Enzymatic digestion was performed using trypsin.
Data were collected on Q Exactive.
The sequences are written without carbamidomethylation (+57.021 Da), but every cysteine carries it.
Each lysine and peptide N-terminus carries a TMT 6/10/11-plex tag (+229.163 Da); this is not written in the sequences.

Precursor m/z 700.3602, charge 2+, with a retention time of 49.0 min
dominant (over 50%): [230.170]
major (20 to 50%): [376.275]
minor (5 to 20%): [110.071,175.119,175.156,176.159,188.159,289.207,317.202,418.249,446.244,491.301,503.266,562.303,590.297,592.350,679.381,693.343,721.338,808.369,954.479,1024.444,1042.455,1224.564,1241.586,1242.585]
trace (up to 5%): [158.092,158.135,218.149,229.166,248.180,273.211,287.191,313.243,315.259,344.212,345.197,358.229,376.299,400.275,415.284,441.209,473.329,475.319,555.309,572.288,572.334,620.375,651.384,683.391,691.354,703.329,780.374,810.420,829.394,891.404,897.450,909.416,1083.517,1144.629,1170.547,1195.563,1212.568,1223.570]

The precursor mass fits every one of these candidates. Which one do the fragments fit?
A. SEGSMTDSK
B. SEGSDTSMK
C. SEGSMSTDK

SEGSMSTDK, choice C. The b and y ions that match come to 12 for A, 10 for B and 16 for C.

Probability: 99%
Fragment ions:
230.170,intact tag
289.207,a1
317.202,b1
376.275,y1
418.249,a2
446.244,b2
491.301,y2
503.266,b3
562.303,a4
572.288,b4-H2O
590.297,b4
592.350,y3
679.381,y4
691.354,precursor-H2O^2+
693.343,a5
703.329,b5-H2O
721.338,b5
780.374,a6
808.369,b6
810.420,y5
891.404,b7-H2O
897.450,y6
909.416,b7
954.479,y7
1024.444,b8
1083.517,y8